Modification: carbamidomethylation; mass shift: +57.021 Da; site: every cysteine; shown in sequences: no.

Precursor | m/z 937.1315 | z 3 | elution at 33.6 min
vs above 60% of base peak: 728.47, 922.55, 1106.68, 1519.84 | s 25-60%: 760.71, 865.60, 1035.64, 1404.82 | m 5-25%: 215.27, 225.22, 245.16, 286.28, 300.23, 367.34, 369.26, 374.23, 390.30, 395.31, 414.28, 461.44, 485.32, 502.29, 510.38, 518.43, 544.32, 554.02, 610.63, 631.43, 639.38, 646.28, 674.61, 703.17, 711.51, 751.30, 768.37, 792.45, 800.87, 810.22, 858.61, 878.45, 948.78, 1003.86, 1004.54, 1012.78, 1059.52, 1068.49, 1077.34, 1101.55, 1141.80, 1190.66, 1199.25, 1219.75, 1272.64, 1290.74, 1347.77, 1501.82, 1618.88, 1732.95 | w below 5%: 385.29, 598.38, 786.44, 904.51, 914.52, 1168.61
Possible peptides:
#1 ELGIDEEQYNVN(deam)GGAIAIGHPLGASGAR, 0.98
Modified residues: deamidation on N12 | Intensity explained: 86% | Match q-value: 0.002 | Order not fixed by the main ion series: E1-G3, G14-A15, S25-R28
Identified fragments:
215.27,a2
225.22,b2-H2O
286.28,y3-NH3
300.23,b3
385.29,a4
390.30,y4
395.31,b4-H2O
461.44,y5
510.38,b5-H2O
518.43,y6
554.02,y12²⁺
610.63,y13²⁺
631.43,y7
639.38,b6-H2O
674.61,y15²⁺
703.17,y16²⁺
711.51,y8-NH3
728.47,y8
760.71,y17²⁺ or b14²⁺
768.37,b7-H2O
786.44,b7
810.22,y18²⁺
865.60,y9
904.51,y10-H2O
914.52,b8
922.55,y10
948.78,y20²⁺
1003.86,y21-H2O²⁺
1012.78,y21²⁺
1035.64,y11
1059.52,b9-H2O
1077.34,y22²⁺
1106.68,y12
1141.80,y23²⁺
1199.25,y24²⁺
1219.75,y13
1272.64,b11-H2O
1290.74,b11 or y14
1347.77,y15
1404.82,y16
1501.82,y17-H2O
1519.84,y17
1618.88,y18
1732.95,y19

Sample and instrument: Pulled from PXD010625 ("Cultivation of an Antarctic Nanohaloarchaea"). Recorded for this sample: run type: fraction series; organism: Candidatus Nanohaloarchaeum antarcticus with Halorubrum lacusprofundi (enrichment co-culture); material: cells (whole cell protein extract); extract: SDS-PAGE gel slice, in-gel trypsin digest; fraction: gel slice below 52 kDa. Peptides were produced with trypsin as the protease. The mass spectrometer used for acquisition was Orbitrap Fusion Lumos. Low-resolution MS/MS; allow 0.5 m/z on fragment masses.